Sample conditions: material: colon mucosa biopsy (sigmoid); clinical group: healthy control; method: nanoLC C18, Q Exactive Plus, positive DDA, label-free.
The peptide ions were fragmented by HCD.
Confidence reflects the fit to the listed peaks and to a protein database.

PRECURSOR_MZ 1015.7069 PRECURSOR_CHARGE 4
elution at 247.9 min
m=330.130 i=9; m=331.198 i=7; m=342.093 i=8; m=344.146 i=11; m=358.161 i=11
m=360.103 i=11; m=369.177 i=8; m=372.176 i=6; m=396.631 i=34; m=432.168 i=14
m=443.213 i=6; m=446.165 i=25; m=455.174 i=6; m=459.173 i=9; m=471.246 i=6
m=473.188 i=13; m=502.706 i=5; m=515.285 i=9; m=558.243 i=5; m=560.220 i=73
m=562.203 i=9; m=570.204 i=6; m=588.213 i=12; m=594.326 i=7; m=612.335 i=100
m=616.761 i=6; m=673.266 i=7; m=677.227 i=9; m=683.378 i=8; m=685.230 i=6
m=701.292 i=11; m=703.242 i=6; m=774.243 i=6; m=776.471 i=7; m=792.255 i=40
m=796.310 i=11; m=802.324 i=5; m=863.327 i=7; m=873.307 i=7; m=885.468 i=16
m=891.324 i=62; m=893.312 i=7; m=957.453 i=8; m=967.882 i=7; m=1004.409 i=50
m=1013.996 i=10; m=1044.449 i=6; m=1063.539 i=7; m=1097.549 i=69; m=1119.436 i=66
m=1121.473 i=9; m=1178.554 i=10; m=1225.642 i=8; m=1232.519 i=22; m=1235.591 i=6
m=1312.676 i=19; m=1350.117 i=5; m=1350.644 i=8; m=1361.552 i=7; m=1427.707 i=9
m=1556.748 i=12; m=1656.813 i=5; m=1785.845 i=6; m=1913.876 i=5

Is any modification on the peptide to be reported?
Nope.

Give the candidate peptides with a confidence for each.
HDGHDDDVIDIEDDLDDVIEEVEDSKPDTTAPPSSPK
How sure: 0.99

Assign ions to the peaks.
int. DDV (330.130), y3+ (331.198), int. EDD-H2O (342.093), int. DDL (344.146), int. DIE (358.161), int. EDD (360.103), int. PPSS (369.177), int. IEE (372.176), b7++ (396.631), int. DDVI (443.213), b8++ (446.165), int. DDLD (459.173), int. IDIE (471.246), int. DIED (473.188), b9++ (502.706), y5+ (515.285), b10++ (560.220), b5+ (562.203), y6-H2O+ (594.326), y6+ (612.335), b11++ (616.761), b6+ (677.227), y7+ (683.378), b7-H2O+ (774.243), b7+ (792.255), b14++ (796.310), a8+ (863.327), b8-H2O+ (873.307), y9+ (885.468), b8+ (891.324), y18++ (957.453), b17++ (967.882), b9+ (1004.409), y19++ (1013.996), y20++ (1063.539), y11+ (1097.549), b10+ (1119.436), y22++ (1178.554), y12+ (1225.642), b11+ (1232.519), y13+ (1312.676), y25++ (1350.117), b12+ (1361.552), y14+ (1427.707), y15+ (1556.748)

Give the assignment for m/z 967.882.
m/z 967.882 is assigned as b17++, that is, the first 17 residues (HDGHDDDVIDIEDDLDD), charge 2+.

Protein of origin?
Calnexin (CANX, P27824), residues 21 to 57.

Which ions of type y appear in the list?
y3, y5, y6, y7, y9, y11, y12, y13, y14, y15, y18, y19, y20, y22 and y25.

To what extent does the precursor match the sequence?
A theoretical m/z of 1015.7042 puts the error at +2.7 ppm.